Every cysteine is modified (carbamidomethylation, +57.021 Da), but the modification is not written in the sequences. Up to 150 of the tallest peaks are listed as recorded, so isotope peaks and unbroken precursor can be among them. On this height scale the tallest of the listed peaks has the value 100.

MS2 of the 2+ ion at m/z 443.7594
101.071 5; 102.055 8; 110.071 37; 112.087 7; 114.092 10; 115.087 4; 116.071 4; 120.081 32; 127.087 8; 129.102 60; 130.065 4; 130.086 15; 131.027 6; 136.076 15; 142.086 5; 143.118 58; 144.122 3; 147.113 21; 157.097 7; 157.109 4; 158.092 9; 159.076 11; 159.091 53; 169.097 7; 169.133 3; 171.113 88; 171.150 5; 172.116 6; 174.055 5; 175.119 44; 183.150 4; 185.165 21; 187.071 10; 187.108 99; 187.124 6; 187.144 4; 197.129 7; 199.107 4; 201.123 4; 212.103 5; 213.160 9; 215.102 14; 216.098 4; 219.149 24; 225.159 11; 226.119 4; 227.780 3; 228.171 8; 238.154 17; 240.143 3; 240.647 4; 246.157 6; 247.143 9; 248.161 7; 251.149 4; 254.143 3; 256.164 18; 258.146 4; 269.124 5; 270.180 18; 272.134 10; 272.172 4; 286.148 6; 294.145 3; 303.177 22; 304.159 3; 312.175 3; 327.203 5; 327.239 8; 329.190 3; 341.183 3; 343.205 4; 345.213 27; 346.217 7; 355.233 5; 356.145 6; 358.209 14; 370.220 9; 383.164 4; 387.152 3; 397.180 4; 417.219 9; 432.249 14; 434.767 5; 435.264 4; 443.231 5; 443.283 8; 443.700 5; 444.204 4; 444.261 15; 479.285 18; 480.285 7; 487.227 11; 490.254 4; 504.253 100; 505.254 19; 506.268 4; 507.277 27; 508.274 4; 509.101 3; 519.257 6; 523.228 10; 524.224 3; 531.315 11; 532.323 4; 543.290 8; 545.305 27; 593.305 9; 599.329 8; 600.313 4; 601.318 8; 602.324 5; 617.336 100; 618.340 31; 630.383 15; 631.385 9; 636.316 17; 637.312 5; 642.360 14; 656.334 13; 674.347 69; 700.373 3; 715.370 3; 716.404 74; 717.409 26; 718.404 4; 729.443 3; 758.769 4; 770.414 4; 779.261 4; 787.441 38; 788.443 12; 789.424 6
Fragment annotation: 101.071 -> imm. Q; 112.087 -> imm. R-17; 143.118 -> a2; 144.122 -> a2 isotope; 157.109 -> y1-18; 158.092 -> y1-17; 171.113 -> b2; 172.116 -> b2 isotope; 175.119 -> y1; 270.180 -> b3; 272.134 -> y2-17; 417.219 -> y3; 487.227 -> y4-17; 504.253 -> y4; 505.254 -> y4 isotope; 599.329 -> y5-18; 600.313 -> y5-17; 617.336 -> y5; 618.340 -> y5 isotope; 716.404 -> y6; 717.409 -> y6 isotope; 770.414 -> y7-17; 787.441 -> y7; 788.443 -> y7 isotope
First choice: VAVLSQNR (98%)
Calculated mass: 885.5032 Da | Matched intensity: 37% | Bond coverage: 6 of 7 | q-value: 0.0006 | From protein: Acetyl-CoA acetyltransferase, cytosolic (ACAT2, Q9BWD1) | Taxon: Homo sapiens | Precursor neutral mass: 885.504 Da

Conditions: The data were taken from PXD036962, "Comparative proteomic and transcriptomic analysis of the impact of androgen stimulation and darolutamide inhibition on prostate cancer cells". Organism of origin: Homo sapiens. Conditions of this sample: strain: VCaP; material: prostate cancer cell line. Peptides were generated by digestion with trypsin. The instrument was Q Exactive Plus, and the fragmentation method was HCD.